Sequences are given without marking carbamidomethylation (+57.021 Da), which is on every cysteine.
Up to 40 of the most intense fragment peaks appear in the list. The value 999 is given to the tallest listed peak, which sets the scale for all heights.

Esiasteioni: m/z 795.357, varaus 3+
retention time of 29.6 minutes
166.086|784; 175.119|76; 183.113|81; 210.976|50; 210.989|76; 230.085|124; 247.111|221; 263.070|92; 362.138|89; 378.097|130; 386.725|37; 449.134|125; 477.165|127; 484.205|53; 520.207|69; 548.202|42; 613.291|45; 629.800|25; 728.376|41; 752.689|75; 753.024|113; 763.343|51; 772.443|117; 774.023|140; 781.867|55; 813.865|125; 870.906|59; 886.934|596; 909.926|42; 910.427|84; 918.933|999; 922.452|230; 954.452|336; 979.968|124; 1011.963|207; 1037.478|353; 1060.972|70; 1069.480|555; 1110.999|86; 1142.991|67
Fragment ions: y15++ = 918.933; y15-CH4SO++ = 886.934; y18++ = 1069.480; y18-CH4SO++ = 1037.478; y16++ = 954.452; y16-CH4SO++ = 922.452; b2 = 247.111; y17++ = 1011.963; precursor-CH4SO+++ = 774.023; internal M(ox)DD = 378.097; b4 = 477.165; internal M(ox)DDA = 449.134; y13++ = 813.865; y17-CH4SO++ = 979.968; y6 = 772.443; internal M(ox)D = 263.070; b3 = 362.138; y19-CH4SO++ = 1110.999; y15-NH3++ = 910.427; b2-CH4SO = 183.113; y1 = 175.119; y18-NH3++ = 1060.972; a5 = 520.207; y19++ = 1142.991; y13-CH4SO++ = 781.867; b5-CH4SO = 484.205; y12++ = 763.343; b5 = 548.202; y15-H2O++ = 909.926; y6++ = 386.725
Ranking:
1) VM(ox)DDAPLTCTM(ox)ETDVNEVRR, 90%
Modifications: oxidation on M2 and oxidation on M11; Calculated monoisotopic mass: 2383.0454 Da; Intensity explained: 79%; Backbone bonds with an ion: 9 of 19; Protein: CBS domain-containing protein (H16_A1314, Q0KC17); Taxon: Cupriavidus necator; Order not fixed by the main ion series: P6-L7, C9-D14, V15-R19

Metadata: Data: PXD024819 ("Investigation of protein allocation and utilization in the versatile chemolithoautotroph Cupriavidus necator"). The sample is from Cupriavidus necator H16. Protein cleavage by trypsin. Note that the data were acquired on Q Exactive HF with HCD fragmentation.